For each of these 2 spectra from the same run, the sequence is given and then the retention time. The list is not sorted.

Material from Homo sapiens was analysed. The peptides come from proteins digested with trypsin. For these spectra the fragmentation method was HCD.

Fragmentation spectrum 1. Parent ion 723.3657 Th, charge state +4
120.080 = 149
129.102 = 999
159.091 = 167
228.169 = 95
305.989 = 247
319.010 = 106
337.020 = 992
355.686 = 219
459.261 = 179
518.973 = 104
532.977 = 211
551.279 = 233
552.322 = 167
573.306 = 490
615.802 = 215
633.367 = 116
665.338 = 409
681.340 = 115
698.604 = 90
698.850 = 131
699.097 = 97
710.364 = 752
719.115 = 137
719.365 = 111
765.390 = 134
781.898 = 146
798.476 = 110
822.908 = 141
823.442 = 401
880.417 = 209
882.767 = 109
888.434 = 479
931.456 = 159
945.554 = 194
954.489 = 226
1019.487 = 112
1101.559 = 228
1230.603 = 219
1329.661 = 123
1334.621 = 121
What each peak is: 459.261 y4, 573.306 y5 +N, 710.364 y6 +H, 355.686 y6^2, 823.442 y7 +I, 954.489 y8 +M, 1101.559 y9 +F, 551.279 y9^2, 1230.603 y10 +E, 615.802 y10^2, 1329.661 y11 +V, 665.338 y11^2, 765.390 y13^2 +SI, 822.908 y14^2 +D, 880.417 y15^2 +D, 888.434 y22^3, 698.604 y23^4 +K, 228.169 b2 +VK, 798.476 b7, 945.554 b8 +F, 681.340 b11^2 +WDD, 719.115 parent-17^4, 120.080 immonium F, 159.091 immonium W, 698.850 y23^4 isotope, 699.097 y23^4 2nd isotope, 719.365 parent-17^4 isotope
Potential peptides:
1. VKSVRLDFWDDSIVEFMIHNGNLR [0.98]
RT: 60.4 min

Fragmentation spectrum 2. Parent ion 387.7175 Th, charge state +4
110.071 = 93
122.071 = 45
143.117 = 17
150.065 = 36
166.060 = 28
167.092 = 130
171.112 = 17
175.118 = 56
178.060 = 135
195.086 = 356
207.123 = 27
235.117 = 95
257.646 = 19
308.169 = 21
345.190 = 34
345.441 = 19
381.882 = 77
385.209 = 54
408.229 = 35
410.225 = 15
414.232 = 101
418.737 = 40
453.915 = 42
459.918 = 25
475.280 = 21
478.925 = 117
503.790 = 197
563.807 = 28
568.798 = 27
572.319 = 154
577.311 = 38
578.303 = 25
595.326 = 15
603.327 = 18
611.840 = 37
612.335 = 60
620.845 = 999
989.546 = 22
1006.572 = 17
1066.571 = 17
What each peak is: 175.118 y1 +R, 595.326 y4 +TYR, 418.737 y6^2 +QI, 475.280 y7^2 +L, 1006.572 y8 +G, 503.790 y8^2, 572.319 y9^2 +H, 381.882 y9^3, 620.845 y10^2 +P, 414.232 y10^3, 459.918 y11^3 +H, 345.190 y11^4, 478.925 y12^3 +G, 171.112 b2 +IG, 308.169 b3 +H, 577.311 y4-18, 578.303 y4-17, 410.225 y6-17^2, 989.546 y8-17, 563.807 y9-17^2, 611.840 y10-18^2, 612.335 y10-17^2, 143.117 a2, 167.092 GH-28 internal, 195.086 GH internal, 207.123 HP-28 internal, 235.117 HP internal, 110.071 immonium H, 345.441 y11^4 isotope
Potential peptides:
1. IGHPHGLQITYRR [0.99]
RT: 31.3 min